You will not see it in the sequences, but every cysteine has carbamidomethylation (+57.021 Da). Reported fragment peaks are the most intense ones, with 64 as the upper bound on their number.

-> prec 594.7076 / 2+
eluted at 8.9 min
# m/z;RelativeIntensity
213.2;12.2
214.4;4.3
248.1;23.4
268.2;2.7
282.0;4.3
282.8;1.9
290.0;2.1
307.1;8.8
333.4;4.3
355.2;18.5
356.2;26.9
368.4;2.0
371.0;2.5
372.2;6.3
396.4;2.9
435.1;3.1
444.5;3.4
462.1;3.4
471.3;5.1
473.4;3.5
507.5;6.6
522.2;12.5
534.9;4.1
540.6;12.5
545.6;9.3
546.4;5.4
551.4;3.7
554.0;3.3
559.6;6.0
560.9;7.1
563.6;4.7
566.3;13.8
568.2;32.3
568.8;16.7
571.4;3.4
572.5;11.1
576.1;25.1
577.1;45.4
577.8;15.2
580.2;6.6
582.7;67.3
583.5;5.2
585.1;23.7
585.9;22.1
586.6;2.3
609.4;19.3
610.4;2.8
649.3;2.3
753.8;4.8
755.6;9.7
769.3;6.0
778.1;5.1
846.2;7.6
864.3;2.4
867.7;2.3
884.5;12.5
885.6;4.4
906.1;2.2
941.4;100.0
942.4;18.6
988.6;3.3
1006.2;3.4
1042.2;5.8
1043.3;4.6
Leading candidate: SCGN(+0.98)CSSQCK (confidence 99%)
PTMs: deamidation on N4; Formula: C41H69N15O20S3; Calculated mass: 1187.4005 Da; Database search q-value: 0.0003; Precursor neutral mass: 1187.401 Da
Assigned peaks:
- b(2), 248.1
- y(2), 307.1
- y(3), 435.1
- y(8)(2+), 471.3
- y(4), 522.2
- y(9)(2+), 551.4
- b(5), 580.2
- y(5), 609.4
- y(5) iso1, 610.4
- b(6)-H2O, 649.3
- y(6), 769.3
- b(8)-H2O, 864.3
- y(7), 884.5
- y(7) iso1, 885.6
- y(8), 941.4
- y(8) iso1, 942.4

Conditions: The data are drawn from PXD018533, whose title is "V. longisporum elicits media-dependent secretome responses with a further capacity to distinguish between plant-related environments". Organism(s): Verticillium longisporum. Recorded for this sample: strain: Vl43; material: culture supernatant (exoproteome); medium: simulated xylem medium; time: 4 days in test medium after 4 days pre-culture. Digestion enzyme: trypsin. Which instrument and fragmentation? LTQ Orbitrap Velos and CID. Low-resolution MS/MS; allow 0.5 m/z on fragment masses.